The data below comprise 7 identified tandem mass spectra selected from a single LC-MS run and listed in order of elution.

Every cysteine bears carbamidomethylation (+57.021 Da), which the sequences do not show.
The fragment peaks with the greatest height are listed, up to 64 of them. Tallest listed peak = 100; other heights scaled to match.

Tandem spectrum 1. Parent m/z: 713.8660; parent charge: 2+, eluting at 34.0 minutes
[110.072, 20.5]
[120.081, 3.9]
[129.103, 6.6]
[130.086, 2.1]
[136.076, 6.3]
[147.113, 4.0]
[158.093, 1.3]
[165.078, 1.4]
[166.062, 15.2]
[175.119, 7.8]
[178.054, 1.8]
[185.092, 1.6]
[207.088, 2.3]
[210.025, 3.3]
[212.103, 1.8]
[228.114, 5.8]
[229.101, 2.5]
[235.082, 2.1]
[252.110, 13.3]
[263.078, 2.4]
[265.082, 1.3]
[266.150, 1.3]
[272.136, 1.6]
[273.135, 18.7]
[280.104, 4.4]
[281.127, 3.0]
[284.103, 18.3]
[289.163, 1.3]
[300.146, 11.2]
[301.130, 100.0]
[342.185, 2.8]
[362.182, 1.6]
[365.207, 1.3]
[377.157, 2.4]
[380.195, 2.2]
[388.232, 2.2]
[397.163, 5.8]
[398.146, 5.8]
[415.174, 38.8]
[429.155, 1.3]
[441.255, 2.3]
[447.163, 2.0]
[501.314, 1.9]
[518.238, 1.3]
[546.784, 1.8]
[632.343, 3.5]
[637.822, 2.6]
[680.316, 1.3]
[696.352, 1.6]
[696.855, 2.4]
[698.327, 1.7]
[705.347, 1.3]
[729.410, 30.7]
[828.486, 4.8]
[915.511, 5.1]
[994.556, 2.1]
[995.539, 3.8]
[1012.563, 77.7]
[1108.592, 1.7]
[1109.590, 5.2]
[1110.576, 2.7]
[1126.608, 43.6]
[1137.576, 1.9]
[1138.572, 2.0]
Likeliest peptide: YHNPSVPMIVNR [99%]
Peak labels: y1 = 175.12, y2 = 289.16, y3 = 388.23, y4 = 501.31, y6 = 729.41, y6^2 = 365.21, y7 = 828.49, y8 = 915.51, y9 = 1012.56, y10 = 1126.61, b2 = 301.13, b3 = 415.17, b6 = 698.33, b10 = 1138.57, y1-NH3 = 158.09, y2-NH3 = 272.14, y9-H2O = 994.56, y9-NH3 = 995.54, y10-H2O = 1108.59, y10-NH3 = 1109.59, b3-H2O = 397.16, b3-NH3 = 398.15, b6-H2O = 680.32, a2 = 273.14, a10 = 1110.58, int PS = 185.09, int NP = 212.10, int PM = 229.10, int HN = 252.11, int PMI = 342.19, int VPMI = 441.26, Imm-H = 110.07, Imm-Y = 136.08

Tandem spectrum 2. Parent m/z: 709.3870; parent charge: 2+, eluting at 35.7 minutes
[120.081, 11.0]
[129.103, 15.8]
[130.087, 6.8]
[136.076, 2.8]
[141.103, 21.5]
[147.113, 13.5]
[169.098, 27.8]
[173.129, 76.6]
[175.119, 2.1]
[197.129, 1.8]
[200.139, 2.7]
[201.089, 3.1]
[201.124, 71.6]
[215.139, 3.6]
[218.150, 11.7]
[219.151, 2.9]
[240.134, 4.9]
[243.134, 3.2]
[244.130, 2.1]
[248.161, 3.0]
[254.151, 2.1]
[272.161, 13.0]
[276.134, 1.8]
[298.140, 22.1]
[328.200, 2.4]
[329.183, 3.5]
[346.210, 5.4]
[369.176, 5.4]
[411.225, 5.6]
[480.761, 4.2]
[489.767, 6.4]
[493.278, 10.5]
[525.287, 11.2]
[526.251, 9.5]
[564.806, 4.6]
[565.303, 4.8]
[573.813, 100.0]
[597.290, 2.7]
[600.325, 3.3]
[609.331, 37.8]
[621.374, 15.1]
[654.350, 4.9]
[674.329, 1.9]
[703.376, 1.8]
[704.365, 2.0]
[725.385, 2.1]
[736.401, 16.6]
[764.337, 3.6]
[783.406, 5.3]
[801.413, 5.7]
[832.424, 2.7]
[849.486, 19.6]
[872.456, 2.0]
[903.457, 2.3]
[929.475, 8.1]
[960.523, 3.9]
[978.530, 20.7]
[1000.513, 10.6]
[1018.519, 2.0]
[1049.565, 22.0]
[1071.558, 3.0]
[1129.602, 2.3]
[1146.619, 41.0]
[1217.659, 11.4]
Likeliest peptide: SIAPAELDKFQAK [99%]
Peak labels: y1 = 147.11, y2 = 218.15, y3 = 346.21, y4 = 493.28, y5 = 621.37, y6 = 736.40, y7 = 849.49, y8 = 978.53, y8^2 = 489.77, y9 = 1049.57, y9^2 = 525.29, y10 = 1146.62, y10^2 = 573.81, y11 = 1217.66, y11^2 = 609.33, b2 = 201.12, b3 = 272.16, y1-H2O = 129.10, y1-NH3 = 130.09, y2-H2O = 200.14, y3-H2O = 328.20, y3-NH3 = 329.18, y8-H2O = 960.52, y8-H2O^2 = 480.76, y10-NH3 = 1129.60, y10-H2O^2 = 564.81, y10-NH3^2 = 565.30, y11-H2O^2 = 600.33, b3-H2O = 254.15, a2 = 173.13, int AP-CO = 141.10, int AP = 169.10, int AE = 201.09, int EL-CO = 215.14, int APA = 240.13, int EL = 243.13, int DK = 244.13, int FQ = 276.13, int PAE = 298.14, int APAE = 369.18, int PAEL = 411.23, int PAELD = 526.25, int PAELDK = 654.35, Imm-F = 120.08, y2 13C = 219.15

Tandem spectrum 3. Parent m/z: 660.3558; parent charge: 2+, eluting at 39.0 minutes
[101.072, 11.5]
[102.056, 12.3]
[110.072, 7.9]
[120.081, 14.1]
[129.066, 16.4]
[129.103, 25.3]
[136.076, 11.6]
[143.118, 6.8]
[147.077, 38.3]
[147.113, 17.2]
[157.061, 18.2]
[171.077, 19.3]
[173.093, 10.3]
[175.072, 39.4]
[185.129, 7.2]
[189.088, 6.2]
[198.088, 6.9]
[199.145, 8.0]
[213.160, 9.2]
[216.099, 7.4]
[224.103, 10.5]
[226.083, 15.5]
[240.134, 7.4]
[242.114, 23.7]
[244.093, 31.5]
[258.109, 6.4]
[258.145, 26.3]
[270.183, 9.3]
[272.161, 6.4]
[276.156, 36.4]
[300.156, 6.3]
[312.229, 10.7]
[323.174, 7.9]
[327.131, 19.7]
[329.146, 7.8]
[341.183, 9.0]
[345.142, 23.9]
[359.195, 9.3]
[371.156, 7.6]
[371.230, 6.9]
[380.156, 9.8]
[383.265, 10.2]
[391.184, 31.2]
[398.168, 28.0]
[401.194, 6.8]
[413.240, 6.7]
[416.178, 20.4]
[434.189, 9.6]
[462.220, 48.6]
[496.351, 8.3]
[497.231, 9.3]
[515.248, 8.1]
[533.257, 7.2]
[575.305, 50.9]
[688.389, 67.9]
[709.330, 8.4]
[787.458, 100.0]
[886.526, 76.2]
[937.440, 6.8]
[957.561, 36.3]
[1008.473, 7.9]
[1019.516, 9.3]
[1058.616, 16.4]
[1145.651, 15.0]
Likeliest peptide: SSSTAVVLLADEK [99%]
Peak labels: y1 = 147.11, y2 = 276.16, y3 = 391.18, y4 = 462.22, y5 = 575.31, y6 = 688.39, y7 = 787.46, y8 = 886.53, y9 = 957.56, y10 = 1058.62, y11 = 1145.65, b2 = 175.07, b5 = 434.19, b6 = 533.26, y1-H2O = 129.10, y2-H2O = 258.15, b2-H2O = 157.06, b3-H2O = 244.09, b4-H2O = 345.14, b5-H2O = 416.18, b6-H2O = 515.25, a2 = 147.08, int ST-H2O = 171.08, int TA = 173.09, int LA = 185.13, int ST = 189.09, int VV = 199.15, int VL = 213.16, int AVV = 270.18, int TAV = 272.16, int LAD = 300.16, int VVL = 312.23, int STAV = 359.20, int TAVV = 371.23, int AVVL = 383.27, int LLAD = 413.24, Imm-E = 102.06

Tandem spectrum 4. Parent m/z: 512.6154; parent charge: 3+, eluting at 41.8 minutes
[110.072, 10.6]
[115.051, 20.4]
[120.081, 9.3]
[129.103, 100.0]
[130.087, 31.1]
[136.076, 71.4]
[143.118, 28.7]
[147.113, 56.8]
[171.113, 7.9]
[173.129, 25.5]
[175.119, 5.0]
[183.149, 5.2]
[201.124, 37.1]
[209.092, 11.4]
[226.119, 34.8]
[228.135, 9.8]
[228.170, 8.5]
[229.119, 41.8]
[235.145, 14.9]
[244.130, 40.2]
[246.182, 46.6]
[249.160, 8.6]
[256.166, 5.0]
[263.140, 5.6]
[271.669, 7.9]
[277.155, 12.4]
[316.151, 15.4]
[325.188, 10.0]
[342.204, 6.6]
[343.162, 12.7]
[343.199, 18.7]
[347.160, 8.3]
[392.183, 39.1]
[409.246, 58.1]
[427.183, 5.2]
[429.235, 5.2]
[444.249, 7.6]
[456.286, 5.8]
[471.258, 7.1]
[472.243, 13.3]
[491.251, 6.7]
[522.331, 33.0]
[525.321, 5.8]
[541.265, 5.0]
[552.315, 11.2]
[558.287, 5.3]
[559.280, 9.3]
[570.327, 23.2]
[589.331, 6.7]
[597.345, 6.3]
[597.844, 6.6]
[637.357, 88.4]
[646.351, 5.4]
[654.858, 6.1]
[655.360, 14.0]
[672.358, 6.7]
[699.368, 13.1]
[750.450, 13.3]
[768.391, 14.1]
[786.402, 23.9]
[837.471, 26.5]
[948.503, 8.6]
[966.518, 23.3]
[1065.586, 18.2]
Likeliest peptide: GGIDKVESIDIYVK [99%]
Peak labels: y1 = 147.11, y2 = 246.18, y3 = 409.25, y4 = 522.33, y5 = 637.36, y7 = 837.47, y8 = 966.52, y9 = 1065.59, y10^2 = 597.35, y11^2 = 654.86, b2 = 115.05, b3 = 228.14, b4 = 343.16, b5 = 471.26, b6 = 570.33, b7 = 699.37, b8 = 786.40, y1-H2O = 129.10, y1-NH3 = 130.09, y2-H2O = 228.17, y8-H2O = 948.50, y11-NH3^2 = 646.35, b6-H2O = 552.32, b6-NH3^2 = 277.16, b8-H2O = 768.39, int GI-CO = 143.12, int GI = 171.11, int SI-CO = 173.13, int SI = 201.12, int ID = 229.12, int YV-CO = 235.15, int DK = 244.13, int YV = 263.14, int VES = 316.15, int IDI = 342.20, int DKV = 343.20, int DIY = 392.18, int VESI = 429.24, int KVES = 444.25, int IDKV = 456.29, int DKVE = 472.24, int DIYV = 491.25, Imm-Y = 136.08, y10^2 13C = 597.84

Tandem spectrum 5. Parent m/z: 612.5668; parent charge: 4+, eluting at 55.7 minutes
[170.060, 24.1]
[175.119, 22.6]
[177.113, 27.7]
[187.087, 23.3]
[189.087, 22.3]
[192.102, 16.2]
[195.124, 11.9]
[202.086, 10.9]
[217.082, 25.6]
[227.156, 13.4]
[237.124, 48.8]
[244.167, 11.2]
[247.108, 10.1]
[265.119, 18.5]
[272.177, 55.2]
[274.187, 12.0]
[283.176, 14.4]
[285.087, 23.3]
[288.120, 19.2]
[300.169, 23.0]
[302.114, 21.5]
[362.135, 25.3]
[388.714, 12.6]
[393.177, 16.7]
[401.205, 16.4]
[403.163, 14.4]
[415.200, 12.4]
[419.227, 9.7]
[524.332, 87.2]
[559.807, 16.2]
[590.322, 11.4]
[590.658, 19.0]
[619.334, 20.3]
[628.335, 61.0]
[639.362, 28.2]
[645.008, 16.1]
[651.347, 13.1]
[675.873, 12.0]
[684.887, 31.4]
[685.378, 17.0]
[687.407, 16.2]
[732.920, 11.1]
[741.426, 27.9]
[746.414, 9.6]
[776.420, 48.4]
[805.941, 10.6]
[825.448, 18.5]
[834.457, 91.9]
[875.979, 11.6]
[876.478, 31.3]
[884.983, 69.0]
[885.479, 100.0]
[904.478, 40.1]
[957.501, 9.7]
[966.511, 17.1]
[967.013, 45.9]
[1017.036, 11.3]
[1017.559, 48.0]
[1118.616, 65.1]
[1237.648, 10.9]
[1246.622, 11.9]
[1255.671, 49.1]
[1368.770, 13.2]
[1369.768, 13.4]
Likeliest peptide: IWDTYTGELLHTLQHDHIVR [99%]
Peak labels: y1 = 175.12, y2 = 274.19, y4 = 524.33, y5 = 639.36, y6 = 776.42, y6^2 = 388.71, y7 = 904.48, y8 = 1017.56, y9 = 1118.62, y9^2 = 559.81, y10 = 1255.67, y10^2 = 628.34, y10^3 = 419.23, y11 = 1368.77, y11^2 = 684.89, y12^2 = 741.43, y13^2 = 805.94, y14^2 = 834.46, y15^2 = 884.98, y15^3 = 590.32, y16^2 = 966.51, y17^2 = 1017.04, b2 = 300.17, b3 = 415.20, y10-H2O = 1237.65, y10-H2O^2 = 619.33, y11-H2O^2 = 675.87, y12-NH3^2 = 732.92, y14-H2O^2 = 825.45, y15-H2O^2 = 875.98, y15-NH3^2 = 876.48, y16-H2O^2 = 957.50, a2 = 272.18, int DT-CO = 189.09, int DT = 217.08, int TY-CO = 237.12, int TY-H2O = 247.11, int TY = 265.12, int TGE = 288.12, int WD = 302.11, int TGEL = 401.21, int WDT = 403.16, y15^3 13C = 590.66, y15^2 13C = 885.48, y11 13C = 1369.77

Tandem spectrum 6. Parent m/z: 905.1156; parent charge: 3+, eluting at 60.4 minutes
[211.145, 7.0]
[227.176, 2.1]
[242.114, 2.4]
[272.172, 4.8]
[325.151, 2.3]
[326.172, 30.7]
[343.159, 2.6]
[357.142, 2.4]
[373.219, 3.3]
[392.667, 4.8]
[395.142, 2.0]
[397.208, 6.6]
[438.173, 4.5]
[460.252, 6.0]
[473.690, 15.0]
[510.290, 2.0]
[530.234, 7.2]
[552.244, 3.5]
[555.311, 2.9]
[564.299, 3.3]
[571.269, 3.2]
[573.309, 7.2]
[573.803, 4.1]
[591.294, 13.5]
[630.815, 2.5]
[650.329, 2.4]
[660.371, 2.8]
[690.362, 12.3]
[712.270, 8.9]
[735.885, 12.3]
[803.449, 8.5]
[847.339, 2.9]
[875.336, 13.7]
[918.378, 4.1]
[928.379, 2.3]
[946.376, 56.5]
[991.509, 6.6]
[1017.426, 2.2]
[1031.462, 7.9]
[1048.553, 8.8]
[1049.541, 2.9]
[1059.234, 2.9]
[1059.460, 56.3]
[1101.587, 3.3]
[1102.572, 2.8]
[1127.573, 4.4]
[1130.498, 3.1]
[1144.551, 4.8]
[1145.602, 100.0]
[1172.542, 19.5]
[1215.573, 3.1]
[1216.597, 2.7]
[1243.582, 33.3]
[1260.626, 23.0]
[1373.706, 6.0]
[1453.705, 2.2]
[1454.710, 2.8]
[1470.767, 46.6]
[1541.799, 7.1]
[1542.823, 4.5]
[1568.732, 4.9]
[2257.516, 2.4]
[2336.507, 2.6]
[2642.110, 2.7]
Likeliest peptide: HGLEDCYALLAPIDPGSTLVMSTPR [99%]
Peak labels: y2 = 272.17, y3 = 373.22, y4 = 460.25, y5 = 591.29, y6 = 690.36, y7 = 803.45, y10 = 1048.55, y11 = 1145.60, y11^2 = 573.31, y12 = 1260.63, y12^2 = 630.82, y13 = 1373.71, y14 = 1470.77, y14^2 = 735.89, y15 = 1541.80, b5 = 552.24, b6 = 712.27, b7 = 875.34, b7^2 = 438.17, b8 = 946.38, b8^2 = 473.69, b9 = 1059.46, b9^2 = 530.23, b10 = 1172.54, b11 = 1243.58, b13 = 1453.71, b14 = 1568.73, y11-H2O^2 = 564.30, a7 = 847.34, a8 = 918.38, a9 = 1031.46, a10 = 1144.55, int PI = 211.15, int LL = 227.18, int PGS = 242.11, int PID = 326.17, int DPGS = 357.14, int CYA = 395.14, int APID = 397.21, int PGSTLV = 555.31, b13 13C = 1454.71

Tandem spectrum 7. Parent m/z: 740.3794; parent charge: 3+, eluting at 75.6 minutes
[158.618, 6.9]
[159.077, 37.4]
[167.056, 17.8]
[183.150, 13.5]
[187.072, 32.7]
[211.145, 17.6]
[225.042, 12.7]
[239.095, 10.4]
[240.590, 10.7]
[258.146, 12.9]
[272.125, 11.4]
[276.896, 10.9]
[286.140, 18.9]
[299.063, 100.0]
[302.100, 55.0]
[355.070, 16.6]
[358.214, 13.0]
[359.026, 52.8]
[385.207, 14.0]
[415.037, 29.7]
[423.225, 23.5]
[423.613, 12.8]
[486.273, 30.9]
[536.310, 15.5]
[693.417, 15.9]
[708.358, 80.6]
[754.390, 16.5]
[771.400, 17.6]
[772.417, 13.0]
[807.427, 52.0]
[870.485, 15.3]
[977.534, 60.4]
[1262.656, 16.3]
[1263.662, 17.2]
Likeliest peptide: DADAPIFQVADVGLVGDLFEK [90%]
Peak labels: y3 = 423.23, y4 = 536.31, y6 = 708.36, y7 = 807.43, y9 = 977.53, y12 = 1262.66, b2 = 187.07, b3 = 302.10, y2-H2O = 258.15, a2 = 159.08, int PI-CO = 183.15, int PI = 211.15, int DVG = 272.13, int VAD = 286.14, int PIF = 358.21, int VADV = 385.21, int PIFQ = 486.27, y12 13C = 1263.66

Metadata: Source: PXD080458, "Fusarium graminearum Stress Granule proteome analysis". Sample species: Fusarium graminearum. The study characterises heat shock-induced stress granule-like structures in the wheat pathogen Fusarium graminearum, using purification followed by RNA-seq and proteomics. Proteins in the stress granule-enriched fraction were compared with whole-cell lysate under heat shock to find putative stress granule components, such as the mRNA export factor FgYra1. Recorded for this sample: extract: stress granule-enriched fraction. Digested with trypsin. The data come from Q Exactive.